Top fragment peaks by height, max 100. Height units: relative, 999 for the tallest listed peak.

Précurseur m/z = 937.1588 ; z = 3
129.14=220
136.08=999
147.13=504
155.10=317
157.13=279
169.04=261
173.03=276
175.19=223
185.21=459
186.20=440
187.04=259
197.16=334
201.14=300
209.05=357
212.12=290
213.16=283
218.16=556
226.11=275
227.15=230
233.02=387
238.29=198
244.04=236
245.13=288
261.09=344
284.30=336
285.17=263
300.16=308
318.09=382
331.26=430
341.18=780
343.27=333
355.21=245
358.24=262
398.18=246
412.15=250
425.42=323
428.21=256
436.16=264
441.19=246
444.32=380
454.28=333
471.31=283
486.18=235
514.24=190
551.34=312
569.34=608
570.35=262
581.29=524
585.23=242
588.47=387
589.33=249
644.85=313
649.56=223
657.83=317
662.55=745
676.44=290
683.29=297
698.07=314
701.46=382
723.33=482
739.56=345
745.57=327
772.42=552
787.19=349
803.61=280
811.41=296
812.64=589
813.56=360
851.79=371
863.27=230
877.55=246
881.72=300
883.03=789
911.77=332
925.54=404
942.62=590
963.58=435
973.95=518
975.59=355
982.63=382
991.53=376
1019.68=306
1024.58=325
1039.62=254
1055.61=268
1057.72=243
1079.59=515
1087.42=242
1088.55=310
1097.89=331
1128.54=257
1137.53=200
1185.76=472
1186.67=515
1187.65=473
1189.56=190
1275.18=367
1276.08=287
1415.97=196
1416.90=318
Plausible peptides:
  YPGGELDLEIVHATEGADGIALGSLLAK	0.99
Modified residues: none; Elemental formula: C125H201N31O42; Theoretical neutral mass: 2808.4545 Da; Mass error: +0.0 ppm; Explained intensity: 33%; Protein's organism: Mycolicibacterium smegmatis; Precursor neutral mass: 2808.455 Da; Residues whose order the peaks leave open: G4-I10, G19-I20, G23-S24
Fragment assignments: [(129.14, "y1-H2O"), (136.08, "Y immonium"), (147.13, "y1"), (218.16, "y2"), (261.09, "b2"), (300.16, "b3-H2O"), (318.09, "b3"), (331.26, "y3"), (444.32, "y4"), (486.18, "b5-H2O"), (588.47, "y6"), (657.83, "y14++"), (662.55, "b12++"), (698.07, "b13++"), (701.46, "y7"), (772.42, "y8"), (883.03, "y27+++"), (942.62, "y10"), (1019.68, "b20++"), (1039.62, "y21++ or y11-H2O"), (1057.72, "y11"), (1087.42, "b10"), (1128.54, "y12"), (1185.76, "y13"), (1186.67, "b11"), (1187.65, "b11 isotope"), (1275.18, "y26++")]

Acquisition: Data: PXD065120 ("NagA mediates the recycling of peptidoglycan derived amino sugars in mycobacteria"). The sample material stems from Mycolicibacterium smegmatis. Recorded for this sample: material: whole cells; medium: Middlebrook 7H9; time: mid-exponential phase (OD600 0.8); genotype: wild type. Digestion was done with trypsin. Acquisition was done on Orbitrap Fusion. Expect fragment mass errors of up to 0.5 m/z.